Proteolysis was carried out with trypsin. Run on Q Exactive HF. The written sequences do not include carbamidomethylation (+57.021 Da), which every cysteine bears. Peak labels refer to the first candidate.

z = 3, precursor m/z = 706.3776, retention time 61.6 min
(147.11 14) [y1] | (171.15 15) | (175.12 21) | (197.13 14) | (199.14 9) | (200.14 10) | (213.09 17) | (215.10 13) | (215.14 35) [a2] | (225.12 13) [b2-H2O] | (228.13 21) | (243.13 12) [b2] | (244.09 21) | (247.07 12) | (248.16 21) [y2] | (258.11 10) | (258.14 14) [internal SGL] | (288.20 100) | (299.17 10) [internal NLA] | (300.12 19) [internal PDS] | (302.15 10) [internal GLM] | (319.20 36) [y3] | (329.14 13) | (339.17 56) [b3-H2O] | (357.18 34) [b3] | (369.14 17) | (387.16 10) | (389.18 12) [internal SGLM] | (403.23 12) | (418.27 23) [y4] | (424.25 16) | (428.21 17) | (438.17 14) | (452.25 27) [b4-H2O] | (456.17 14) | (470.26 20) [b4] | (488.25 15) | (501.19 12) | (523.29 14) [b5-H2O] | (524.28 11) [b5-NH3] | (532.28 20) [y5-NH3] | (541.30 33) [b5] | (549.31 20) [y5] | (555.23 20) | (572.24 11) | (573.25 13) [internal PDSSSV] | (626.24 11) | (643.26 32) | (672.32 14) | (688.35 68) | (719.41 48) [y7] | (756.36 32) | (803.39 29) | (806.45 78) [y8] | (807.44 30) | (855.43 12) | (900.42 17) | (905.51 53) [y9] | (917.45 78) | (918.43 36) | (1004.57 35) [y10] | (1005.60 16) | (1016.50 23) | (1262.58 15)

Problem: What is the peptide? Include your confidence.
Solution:
- EINLAPDSSSVVVSGLMVATK, probability 99%
Likely co-fragmented peptide: DQQEAALVDMVNDGVEDLR, charge 3, m/z 706.33; its peaks: 175.12 [y1], 244.09 [b2], 288.20 [y2], 403.23 [y3], 572.24 [b5], 803.39 [y7], 855.43 [b8], 1016.50 [y9]